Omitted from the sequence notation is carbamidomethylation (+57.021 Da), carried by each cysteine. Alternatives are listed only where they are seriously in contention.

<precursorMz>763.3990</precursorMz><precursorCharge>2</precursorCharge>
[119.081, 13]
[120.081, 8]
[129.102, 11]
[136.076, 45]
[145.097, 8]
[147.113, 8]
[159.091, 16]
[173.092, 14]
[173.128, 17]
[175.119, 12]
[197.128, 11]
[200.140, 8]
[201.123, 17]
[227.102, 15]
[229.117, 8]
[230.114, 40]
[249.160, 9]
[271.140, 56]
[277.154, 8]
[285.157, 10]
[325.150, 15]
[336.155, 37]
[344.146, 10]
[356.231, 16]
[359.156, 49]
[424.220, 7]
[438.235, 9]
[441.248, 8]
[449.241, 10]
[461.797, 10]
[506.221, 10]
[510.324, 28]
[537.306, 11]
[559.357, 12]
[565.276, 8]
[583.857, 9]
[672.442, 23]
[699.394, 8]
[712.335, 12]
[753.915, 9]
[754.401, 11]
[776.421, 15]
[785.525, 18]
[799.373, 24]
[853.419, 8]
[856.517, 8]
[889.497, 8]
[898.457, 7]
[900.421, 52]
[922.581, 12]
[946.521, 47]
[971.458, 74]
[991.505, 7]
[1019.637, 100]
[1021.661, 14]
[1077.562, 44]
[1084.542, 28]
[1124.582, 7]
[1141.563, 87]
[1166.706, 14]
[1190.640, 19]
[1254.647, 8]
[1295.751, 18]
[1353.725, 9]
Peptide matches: {"TAYLMGLNSSDLLK": "95%"}
Elemental formula: C67H112N16O22S; Theoretical neutral mass: 1524.7858 Da; Precursor mass error: -1.5 ppm; Intensity explained: 23%; Protein: Myosin-3 (Myh3, P13541); Residues: 385-398; Organism: Mus musculus; Precursor neutral mass: 1524.783 Da
Matched peaks:
- y9, 946.52
- imm Y, 136.08
- y10, 1077.56
- b3, 336.16
- y11, 1190.64
- y7, 776.42
- b2, 173.09
- y1-H2O, 129.10
- parent-H2O++, 754.40
- internal-GLN, 285.16
- b4, 449.24
- y12, 1353.73
- y1, 147.11
- a2, 145.10
- y8, 889.50
Apparently also in the isolation window: VGNLGLATSFFNER (2+), giving y1 175.12, b3 271.14, b5 441.25, y4 565.28, y6 799.37, y7 900.42, y8 971.46, y9 1084.54, y10 1141.56, y11 1254.65

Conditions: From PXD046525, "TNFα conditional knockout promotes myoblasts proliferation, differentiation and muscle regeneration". The sample was taken from Mus musculus. The sample: material: primary myoblasts; genotype: floxed control (Tnf flox); time: 2 days differentiation; extract: cytoplasmic protein fraction. For digestion, trypsin was used. Instrument: Orbitrap Exploris 480 (fragmentation by HCD).